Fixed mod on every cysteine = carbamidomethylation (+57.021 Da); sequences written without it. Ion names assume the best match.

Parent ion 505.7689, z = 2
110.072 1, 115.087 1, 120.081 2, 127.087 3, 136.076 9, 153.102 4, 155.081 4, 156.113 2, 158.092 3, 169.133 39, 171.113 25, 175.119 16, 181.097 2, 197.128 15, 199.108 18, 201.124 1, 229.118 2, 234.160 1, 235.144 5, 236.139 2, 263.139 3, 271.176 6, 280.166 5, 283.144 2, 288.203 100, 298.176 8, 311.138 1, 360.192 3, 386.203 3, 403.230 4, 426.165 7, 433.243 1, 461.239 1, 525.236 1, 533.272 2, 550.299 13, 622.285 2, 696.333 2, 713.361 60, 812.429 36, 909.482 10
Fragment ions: y1 +R at 175.119; y2 +L at 288.203; y3 +D at 403.230; y4 +F at 550.299; y5 +Y at 713.361; y6 +V at 812.429; y7 +P at 909.482; b2 +TP at 199.108; b3 +V at 298.176; b4 +Y at 461.239; y1-NH3 at 158.092; y2-NH3 at 271.176; y3-NH3 at 386.203; y4-NH3 at 533.272; y5-NH3 at 696.333; b2-H2O at 181.097; b3-H2O at 280.166; a2 at 171.113; a4 at 433.243; PV-CO internal at 169.133; PV internal at 197.128; DL-CO internal at 201.124; DL internal at 229.118; VY-CO internal at 235.144; VY internal at 263.139; YF-CO internal at 283.144; YF internal at 311.138; PVY internal at 360.192; YFD internal at 426.165; VYFD internal at 525.236; PVYFD internal at 622.285; immonium F at 120.081; immonium Y at 136.076
Ranking:
#1 TPVYFDLR (prob. 0.99)
Modifications: none | Elemental formula: C48H71N11O13 | Calculated mass: 1009.5233 Da | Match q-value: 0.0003 | Neutral mass: 1009.523 Da

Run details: Species in the dataset: Spodoptera frugiperda and Trichoplusia ni. Recorded for this sample: strain: Sf21; material: cells; extract: tryptic peptides, high pH reversed-phase prefractionated; method: MaxQuant Andromeda peak list, HCD FTMS. Enzyme: trypsin. The software merged each recognised isotope cluster into one peak at charge 1.